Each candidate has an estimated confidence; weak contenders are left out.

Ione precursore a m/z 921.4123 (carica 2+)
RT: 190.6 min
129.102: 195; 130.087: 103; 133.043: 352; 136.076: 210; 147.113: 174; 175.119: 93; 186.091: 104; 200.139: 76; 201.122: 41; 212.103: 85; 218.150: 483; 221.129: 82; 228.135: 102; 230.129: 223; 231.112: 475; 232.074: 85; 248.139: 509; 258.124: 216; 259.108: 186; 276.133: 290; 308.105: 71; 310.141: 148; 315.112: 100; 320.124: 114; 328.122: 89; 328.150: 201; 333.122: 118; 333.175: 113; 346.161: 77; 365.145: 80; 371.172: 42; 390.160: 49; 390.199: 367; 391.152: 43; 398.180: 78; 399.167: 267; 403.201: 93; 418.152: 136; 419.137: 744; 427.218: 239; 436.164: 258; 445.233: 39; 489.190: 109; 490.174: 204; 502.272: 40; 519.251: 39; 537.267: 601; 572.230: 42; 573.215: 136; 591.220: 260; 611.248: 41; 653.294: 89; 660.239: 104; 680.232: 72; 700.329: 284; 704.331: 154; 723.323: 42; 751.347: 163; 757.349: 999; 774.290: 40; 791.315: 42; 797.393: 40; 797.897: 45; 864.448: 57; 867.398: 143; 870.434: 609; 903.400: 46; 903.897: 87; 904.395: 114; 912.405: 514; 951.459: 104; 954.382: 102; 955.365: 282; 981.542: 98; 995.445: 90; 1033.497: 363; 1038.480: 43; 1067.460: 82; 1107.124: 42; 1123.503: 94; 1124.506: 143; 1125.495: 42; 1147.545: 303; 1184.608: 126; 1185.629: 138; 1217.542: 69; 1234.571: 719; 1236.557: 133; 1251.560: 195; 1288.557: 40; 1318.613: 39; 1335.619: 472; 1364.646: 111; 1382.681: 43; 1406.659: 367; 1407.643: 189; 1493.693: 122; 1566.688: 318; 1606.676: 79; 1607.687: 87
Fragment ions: 147.113 (y1), 218.150 (y2), 333.175 (y3), 390.199 (y4), 537.267 (y5), 700.329 (y6), 757.349 (y7), 870.434 (y8), 1033.497 (y9), 1147.545 (y10), 1234.571 (y11), 1335.619 (y12), 1406.659 (y13), 1566.688 (y14), 276.133 (b2), 436.164 (b3), 129.102 (y1-H2O), 130.087 (y1-NH3), 200.139 (y2-H2O), 201.122 (y2-NH3), 519.251 (y5-H2O), 1217.542 (y11-NH3), 258.124 (b2-H2O), 259.108 (b2-NH3), 418.152 (b3-H2O), 419.137 (b3-NH3), 489.190 (b4-H2O), 490.174 (b4-NH3), 591.220 (b5-NH3), 791.315 (b7-H2O), 954.382 (b8-H2O), 955.365 (b8-NH3), 1067.460 (b9-H2O), 248.139 (a2), 912.405 (p-H2O++), 232.074 (internal C[+57.0215]A), 308.105 (internal FC[+57.0215]), 315.112 (internal C[+57.0215]AT-H2O), 320.124 (internal FGD), 333.122 (internal C[+57.0215]AT), 365.145 (internal SNY), 133.043 (immonium C(cam)), 136.076 (immonium Y)
Candidates, best first:
1) QFC[+57.0215]ATSNYLGYFGDAK, 0.99
PTMs: carbamidomethylation on C3 | Monoisotopic mass: 1840.8090 Da | Matched intensity: 66% | Bonds covered: 14 of 15

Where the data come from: Derived from Homo sapiens. Peptides were produced with trypsin as the protease. Fragmentation method: HCD.